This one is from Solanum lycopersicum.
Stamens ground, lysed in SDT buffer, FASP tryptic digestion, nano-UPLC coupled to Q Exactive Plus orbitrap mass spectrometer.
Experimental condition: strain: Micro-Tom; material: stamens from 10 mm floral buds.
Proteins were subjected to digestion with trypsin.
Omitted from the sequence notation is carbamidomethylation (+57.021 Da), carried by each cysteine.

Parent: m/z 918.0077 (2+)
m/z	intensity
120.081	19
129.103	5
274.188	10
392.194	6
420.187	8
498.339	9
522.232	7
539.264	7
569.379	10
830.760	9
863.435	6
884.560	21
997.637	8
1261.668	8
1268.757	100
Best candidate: FTGNFPSSITTLAPILR
Conf.: fairly confident
Other candidates: none
Molecular formula: C85H135N21O24 | Theoretical neutral mass: 1833.9989 Da | Mass error: +1.1 ppm | Bonds covered: 6 of 16 | Source protein: Leucine-rich repeat-containing N-terminal plant-type domain-containing protein (LOC101262461, A0A3Q7IGR5) | Position in protein: 234-250 | Observed mass: 1834.001 Da | Order not fixed by the main ion series: F1-N4, P6-S8, T10-L12, P14-R17
Fragment ions: immonium F at 120.081, a4 at 392.194, b4 at 420.187, y4 at 498.339, y5 at 569.379, y8 at 884.560, y9 at 997.637, y12 at 1268.757